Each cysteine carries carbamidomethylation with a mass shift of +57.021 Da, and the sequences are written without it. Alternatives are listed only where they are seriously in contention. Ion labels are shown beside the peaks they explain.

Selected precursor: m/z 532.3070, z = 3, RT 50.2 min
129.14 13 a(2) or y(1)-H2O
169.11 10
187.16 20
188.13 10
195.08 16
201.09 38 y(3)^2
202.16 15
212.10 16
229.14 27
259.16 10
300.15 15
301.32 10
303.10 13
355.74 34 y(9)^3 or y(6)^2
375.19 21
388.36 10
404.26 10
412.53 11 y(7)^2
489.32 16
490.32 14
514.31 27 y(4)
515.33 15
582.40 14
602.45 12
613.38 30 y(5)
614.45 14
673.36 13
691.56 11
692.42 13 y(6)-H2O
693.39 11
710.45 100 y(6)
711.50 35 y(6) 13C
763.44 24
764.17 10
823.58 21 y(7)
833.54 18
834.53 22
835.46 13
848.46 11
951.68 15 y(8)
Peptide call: VGPNYLQLPVNRPK
Match confidence: 0.99
Modified residues: none | Error: +0.0 ppm | Intensity explained: 44% | Source protein: catalase (MSMEI_6071, I7GAC8) | Residues whose order the peaks leave open: V1-L6, R12-K14

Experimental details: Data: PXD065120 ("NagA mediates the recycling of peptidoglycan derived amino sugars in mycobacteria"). The material is from Mycolicibacterium smegmatis. Conditions of this sample: material: whole cells; medium: Middlebrook 7H9; time: mid-exponential phase (OD600 0.8); genotype: wild type. Digestion protease: trypsin. The mass spectrometer used for acquisition was Orbitrap Fusion. Expect fragment mass errors of up to 0.5 m/z.